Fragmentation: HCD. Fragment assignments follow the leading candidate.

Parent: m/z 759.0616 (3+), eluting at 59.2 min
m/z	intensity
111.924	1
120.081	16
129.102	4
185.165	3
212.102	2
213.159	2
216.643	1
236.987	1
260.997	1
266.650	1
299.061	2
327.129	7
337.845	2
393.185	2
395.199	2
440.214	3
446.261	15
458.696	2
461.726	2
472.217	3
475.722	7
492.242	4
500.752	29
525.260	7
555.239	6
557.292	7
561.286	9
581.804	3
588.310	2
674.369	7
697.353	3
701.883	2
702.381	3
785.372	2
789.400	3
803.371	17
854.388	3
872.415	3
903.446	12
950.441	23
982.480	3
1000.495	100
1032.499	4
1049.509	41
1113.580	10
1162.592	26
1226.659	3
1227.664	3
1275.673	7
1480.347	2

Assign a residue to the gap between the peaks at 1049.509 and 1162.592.
Measured gap 113.083 versus residue mass 113.084: a match to leucine or isoleucine (L/I).

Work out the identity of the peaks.
- y4, 446.261
- y5, 561.286
- y6, 674.369
- y7, 789.400
- y7++, 395.199
- y8, 903.446
- y9, 1000.495
- y9++, 500.752
- y10, 1113.580
- y10++, 557.292
- y11, 1226.659
- b4, 472.217
- b7, 803.371
- b8, 950.441
- b8++, 475.722
- b9, 1049.509
- b9++, 525.260
- b10, 1162.592
- b10++, 581.804
- b11, 1275.673
- y1-H2O, 129.102
- y9-H2O, 982.480
- y9-NH3++, 492.242
- b7-H2O, 785.372
- b7-H2O++, 393.185
- internal VL-CO, 185.165
- internal PN, 212.102
- internal VL, 213.159
- internal PND, 327.129
- internal LPND, 440.214
- internal PNDID, 555.239
- imm. F, 120.081
- y11 isotope, 1227.664

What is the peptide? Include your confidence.
KNNDLSMFVLLPNDIDGLEK
Posterior probability: 0.99